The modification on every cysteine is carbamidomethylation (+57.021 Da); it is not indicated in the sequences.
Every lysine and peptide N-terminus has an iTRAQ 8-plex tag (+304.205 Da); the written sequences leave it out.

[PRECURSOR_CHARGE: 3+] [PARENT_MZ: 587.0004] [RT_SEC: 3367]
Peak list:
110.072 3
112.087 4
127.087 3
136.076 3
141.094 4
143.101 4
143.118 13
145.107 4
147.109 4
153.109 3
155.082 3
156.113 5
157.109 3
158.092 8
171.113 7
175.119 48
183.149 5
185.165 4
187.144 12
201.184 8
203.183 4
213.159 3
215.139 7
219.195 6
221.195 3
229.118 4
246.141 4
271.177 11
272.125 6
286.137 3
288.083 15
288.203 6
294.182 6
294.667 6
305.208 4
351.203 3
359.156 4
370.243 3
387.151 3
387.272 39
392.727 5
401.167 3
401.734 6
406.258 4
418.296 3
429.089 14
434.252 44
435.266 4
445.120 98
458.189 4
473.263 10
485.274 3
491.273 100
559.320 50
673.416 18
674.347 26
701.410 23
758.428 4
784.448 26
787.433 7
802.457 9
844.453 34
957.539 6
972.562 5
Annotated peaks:
* 175.12 = y1
* 288.20 = y2
* 387.27 = y3
* 559.32 = y5
* 674.35 = y6
* 787.43 = y7
* 844.45 = y8
* 957.54 = y9
* 434.25 = b1
* 491.27 = b2
* 701.41 = b4
* 802.46 = b5
* 972.56 = b7
* 157.11 = y1-18
* 158.09 = y1-17
* 271.18 = y2-17
* 370.24 = y3-17
* 485.27 = y4-17
* 473.26 = b2-18
* 784.45 = b5-18
* 406.26 = a1
* 673.42 = a4
* 127.09 = internal GP-28
* 143.12 = internal LG-28
* 155.08 = internal GP
* 171.11 = internal LG
* 185.17 = internal VL-28
* 187.14 = internal LT-28
* 213.16 = internal VL
* 215.14 = internal LT
* 229.12 = internal LD
* 272.13 = internal GDV
* 286.14 = internal GLD
* 288.08 = internal DGD
* 387.15 = internal DGDV
* 401.17 = internal LDGD
* 112.09 = imm R-17
* 305.21 = tag ion
Match: EGPLTLGLDGDVLR [0.99]
Calculated mass: 1757.9830 Da | Precursor mass error: -2.1 ppm | Intensity explained: 73% | Cleavages seen: 11 of 13 | Protein: Proton-associated sugar transporter A (Slc45a1, Q8K4S3) | Position in protein: 426-439 | Order not shown by the fragments: P3-L4, G10-D11

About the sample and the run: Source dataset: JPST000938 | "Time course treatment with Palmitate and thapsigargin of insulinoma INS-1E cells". This one is from Rattus rattus. Proteins digested, iTRAQ 8-plex labelled, pooled, fractionated by liquid chromatography (fractions each run separately), analysed by LC-MS/MS on LTQ Orbitrap Velos. Conditions of this sample: material: INS-1E insulinoma cells; strain: INS-1E. The digesting enzyme was trypsin. Tandem mass spectra were obtained on LTQ Orbitrap Velos by means of HCD fragmentation.